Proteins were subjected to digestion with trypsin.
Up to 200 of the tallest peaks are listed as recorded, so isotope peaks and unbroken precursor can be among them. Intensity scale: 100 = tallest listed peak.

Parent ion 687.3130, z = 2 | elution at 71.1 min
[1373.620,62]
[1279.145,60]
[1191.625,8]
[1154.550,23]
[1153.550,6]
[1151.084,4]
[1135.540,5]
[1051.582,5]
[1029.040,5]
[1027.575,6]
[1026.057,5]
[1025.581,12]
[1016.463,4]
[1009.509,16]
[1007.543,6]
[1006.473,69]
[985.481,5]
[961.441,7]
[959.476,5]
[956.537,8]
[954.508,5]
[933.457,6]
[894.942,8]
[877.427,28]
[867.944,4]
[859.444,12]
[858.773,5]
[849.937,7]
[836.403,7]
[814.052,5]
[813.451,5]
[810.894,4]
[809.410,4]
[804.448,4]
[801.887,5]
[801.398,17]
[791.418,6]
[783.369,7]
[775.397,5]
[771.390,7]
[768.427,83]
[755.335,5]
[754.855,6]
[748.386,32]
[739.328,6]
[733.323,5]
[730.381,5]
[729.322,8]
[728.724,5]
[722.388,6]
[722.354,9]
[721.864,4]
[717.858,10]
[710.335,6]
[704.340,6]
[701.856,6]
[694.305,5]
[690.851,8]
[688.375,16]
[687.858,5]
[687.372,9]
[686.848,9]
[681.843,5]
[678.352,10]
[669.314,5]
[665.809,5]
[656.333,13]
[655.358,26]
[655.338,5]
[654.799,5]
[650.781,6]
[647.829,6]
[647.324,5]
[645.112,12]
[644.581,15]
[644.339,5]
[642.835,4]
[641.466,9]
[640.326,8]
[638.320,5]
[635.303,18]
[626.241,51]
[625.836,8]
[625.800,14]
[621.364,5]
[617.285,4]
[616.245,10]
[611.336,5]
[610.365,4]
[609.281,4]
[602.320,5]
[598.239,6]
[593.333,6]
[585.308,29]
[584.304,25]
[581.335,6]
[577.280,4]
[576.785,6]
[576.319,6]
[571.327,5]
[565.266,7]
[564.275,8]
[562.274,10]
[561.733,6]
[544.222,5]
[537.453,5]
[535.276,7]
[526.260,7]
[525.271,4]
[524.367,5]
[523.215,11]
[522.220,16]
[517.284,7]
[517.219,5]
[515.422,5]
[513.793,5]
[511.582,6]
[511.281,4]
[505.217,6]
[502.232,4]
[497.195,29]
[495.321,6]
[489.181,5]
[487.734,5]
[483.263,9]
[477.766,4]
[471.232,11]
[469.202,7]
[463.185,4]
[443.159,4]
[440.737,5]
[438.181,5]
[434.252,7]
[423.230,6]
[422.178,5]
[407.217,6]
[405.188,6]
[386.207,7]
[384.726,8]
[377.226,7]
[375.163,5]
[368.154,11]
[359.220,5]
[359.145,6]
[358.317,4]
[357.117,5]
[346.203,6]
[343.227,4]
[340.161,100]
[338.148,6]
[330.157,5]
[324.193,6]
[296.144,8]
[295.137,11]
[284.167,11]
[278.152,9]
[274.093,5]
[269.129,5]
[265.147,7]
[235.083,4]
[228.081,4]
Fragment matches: y2+ +MK = 278.152, y4+ +DE = 522.220, y5+ +I = 635.303, y6+ +L = 748.386, y7+ +E = 877.427, y8+ +E = 1006.473, y9+ +F = 1153.550, b2+ +(cam)-YF = 368.154, b3+ +E = 497.195, b4+ +E = 626.241, b5+ +L = 739.328, y6-H2O+ = 730.381, y9-H2O+ = 1135.540, a2+ = 340.161, a3+ = 469.202, parent+ = 1373.620
Candidate: (cam)-YFEELIDEMK
ID confidence: strong
Competing matches: nothing close
Calculated mass: 1372.6221 Da; Precursor mass error: -7.7 ppm; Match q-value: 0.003; Neutral mass: 1372.611 Da; Stretches of unproven order: D7-E8, M9-K10